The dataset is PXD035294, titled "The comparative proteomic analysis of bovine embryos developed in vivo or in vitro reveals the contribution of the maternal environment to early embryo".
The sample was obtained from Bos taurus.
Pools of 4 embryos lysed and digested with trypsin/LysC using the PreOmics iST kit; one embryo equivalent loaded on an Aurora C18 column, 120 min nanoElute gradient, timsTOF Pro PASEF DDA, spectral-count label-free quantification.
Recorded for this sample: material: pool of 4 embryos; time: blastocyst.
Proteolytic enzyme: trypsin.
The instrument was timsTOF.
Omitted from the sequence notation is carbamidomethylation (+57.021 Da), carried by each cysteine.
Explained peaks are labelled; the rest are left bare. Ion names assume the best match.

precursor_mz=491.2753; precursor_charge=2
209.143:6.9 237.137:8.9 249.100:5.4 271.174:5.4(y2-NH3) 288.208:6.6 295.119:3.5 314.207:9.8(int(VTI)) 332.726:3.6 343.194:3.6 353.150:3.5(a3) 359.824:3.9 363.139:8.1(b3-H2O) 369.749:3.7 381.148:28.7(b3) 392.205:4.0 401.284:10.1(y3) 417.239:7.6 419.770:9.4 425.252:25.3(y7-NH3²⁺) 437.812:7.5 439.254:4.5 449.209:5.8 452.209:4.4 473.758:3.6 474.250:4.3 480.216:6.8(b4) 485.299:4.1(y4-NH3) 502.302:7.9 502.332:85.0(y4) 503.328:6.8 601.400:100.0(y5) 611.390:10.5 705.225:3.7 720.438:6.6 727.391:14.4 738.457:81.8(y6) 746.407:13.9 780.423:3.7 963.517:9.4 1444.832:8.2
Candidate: DQHVTIIR
Confidence: 99%
Other contenders: nothing close
Mods: none | Calculated monoisotopic mass: 980.5403 Da | Mass error: -4.4 ppm | Bond coverage: 4 of 7 | Source protein: Metalloendopeptidase (TLL2, F1MF35) | Position in protein: 265-272 | Species: Bos taurus | Measured neutral mass: 980.536 Da | Residues the ladder does not order: D1-Q2, I6-R8